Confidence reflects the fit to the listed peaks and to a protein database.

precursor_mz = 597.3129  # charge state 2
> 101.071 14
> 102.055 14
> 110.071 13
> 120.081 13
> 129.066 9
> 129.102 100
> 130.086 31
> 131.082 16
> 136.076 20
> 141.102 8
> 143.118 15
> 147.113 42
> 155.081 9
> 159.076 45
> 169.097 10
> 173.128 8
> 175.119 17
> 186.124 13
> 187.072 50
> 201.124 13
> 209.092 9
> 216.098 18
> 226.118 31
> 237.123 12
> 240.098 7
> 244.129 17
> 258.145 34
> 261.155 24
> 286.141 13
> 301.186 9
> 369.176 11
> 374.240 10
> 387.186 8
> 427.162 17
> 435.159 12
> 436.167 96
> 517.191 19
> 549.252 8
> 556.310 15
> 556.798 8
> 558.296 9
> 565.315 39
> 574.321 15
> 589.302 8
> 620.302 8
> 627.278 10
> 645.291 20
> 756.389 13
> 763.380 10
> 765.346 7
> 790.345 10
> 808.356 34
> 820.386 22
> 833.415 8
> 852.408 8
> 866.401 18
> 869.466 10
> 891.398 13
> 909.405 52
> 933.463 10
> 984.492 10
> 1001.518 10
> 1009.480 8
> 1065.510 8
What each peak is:
102.055	imm(E)
129.102	y1-H2O
130.086	y1-NH3
147.113	y1
169.097	b2-NH3
186.124	b2
244.129	y2-NH3
261.155	y2
374.240	y3
556.310	y5-H2O
565.315	precursor-CH4SO 2+
574.321	y5
620.302	b6
756.389	b8-CH4SO
820.386	b8
869.466	b9-CH4SO
933.463	b9
1065.510	y10
Potential peptides:
1) KGTSM(ox)VAELNK	0.99
Chemical formula: C49H88N14O18S
Calculated monoisotopic mass: 1192.6122 Da
Error: -0.8 ppm
Cleavages seen: 6 of 10
From protein: Fructose-bisphosphate aldolase (D9Q98_002570, A0A9D4TTS5)
Protein positions: 108-118
Taxon: Chlorella vulgaris
Observed mass: 1192.611 Da

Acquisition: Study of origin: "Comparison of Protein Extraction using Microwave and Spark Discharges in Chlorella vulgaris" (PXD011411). Sample: Chlorella vulgaris. Recorded for this sample: material: whole cells; treatment: spark discharge; extract: pellet; time: directly processed. Proteins were cut into peptides with trypsin. Measured on Q Exactive (HCD).